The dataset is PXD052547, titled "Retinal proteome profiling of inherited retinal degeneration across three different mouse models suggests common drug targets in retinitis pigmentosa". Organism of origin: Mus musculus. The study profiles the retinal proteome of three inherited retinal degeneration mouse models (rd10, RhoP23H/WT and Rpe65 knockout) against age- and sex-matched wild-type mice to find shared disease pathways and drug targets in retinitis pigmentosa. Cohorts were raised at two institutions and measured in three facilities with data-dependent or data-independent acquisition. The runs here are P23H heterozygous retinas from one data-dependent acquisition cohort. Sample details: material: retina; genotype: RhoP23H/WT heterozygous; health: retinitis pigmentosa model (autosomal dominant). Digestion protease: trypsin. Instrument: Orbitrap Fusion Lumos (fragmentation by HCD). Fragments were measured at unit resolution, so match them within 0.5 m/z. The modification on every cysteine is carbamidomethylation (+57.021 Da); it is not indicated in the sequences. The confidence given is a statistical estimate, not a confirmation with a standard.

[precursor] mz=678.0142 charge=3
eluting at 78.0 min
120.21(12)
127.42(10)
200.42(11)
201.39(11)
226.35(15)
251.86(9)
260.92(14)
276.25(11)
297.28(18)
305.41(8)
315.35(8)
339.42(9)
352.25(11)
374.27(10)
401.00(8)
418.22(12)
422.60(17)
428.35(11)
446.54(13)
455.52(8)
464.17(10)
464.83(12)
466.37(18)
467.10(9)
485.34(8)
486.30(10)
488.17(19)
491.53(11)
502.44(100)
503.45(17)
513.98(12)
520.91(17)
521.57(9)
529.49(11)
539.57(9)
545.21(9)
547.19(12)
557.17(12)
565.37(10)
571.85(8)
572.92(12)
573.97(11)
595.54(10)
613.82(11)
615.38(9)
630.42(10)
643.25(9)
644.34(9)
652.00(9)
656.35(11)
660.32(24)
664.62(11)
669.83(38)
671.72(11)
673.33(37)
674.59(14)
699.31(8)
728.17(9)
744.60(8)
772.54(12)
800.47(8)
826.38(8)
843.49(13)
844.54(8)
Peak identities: 276.25 y2, 315.35 b3, 485.34 y4-NH3, 502.44 y4, 503.45 y4 isotope, 673.33 y5, 843.49 y7
Call: EANMEGIVTIMGLK[Carbamyl]PETR (confidence 90%)
Modified residues: carbamylation on K14; Calculated monoisotopic mass: 2031.0129 Da; Mass error: +3.9 ppm; Matched intensity: 23%; Backbone bonds with an ion: 5 of 17; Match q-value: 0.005; Species: Mus musculus; Stretches of unproven order: E1-N3, M4-M11, G12-L13, P15-E16, T17-R18